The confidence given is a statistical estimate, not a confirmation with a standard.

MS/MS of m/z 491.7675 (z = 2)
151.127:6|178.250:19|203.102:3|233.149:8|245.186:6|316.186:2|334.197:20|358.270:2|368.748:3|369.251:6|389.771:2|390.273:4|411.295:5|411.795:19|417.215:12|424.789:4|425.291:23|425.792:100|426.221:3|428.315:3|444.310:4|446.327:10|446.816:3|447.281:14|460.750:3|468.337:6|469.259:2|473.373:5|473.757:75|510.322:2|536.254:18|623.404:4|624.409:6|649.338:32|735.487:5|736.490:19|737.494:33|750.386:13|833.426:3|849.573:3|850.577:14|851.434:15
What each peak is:
y2 +TL 233.149
y3 +T 334.197
y4 +I 447.281
b5 536.254
b6 +I 649.338
b7 +T 750.386
b8 +T 851.434
y3-H2O 316.186
b8-H2O 833.426
Best hit: M(+15.99)LAGFITTL
ID confidence: 0.99
PTMs: oxidation on M1 | Theoretical neutral mass: 981.5205 Da | Precursor error: -0.1 ppm | Matched intensity: 23% | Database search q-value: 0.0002 | Protein match: Transmembrane protein 242 (TMEM242, Q9NWH2) | Position in protein: 42-50 | Protein's organism: Homo sapiens | Residues the ladder does not order: M1-F5

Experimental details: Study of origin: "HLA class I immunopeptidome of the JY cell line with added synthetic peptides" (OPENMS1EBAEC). Species: Homo sapiens. Recorded for this sample: strain: JY cell line. Undigested sample; no protease applied. Dissociation method: CID.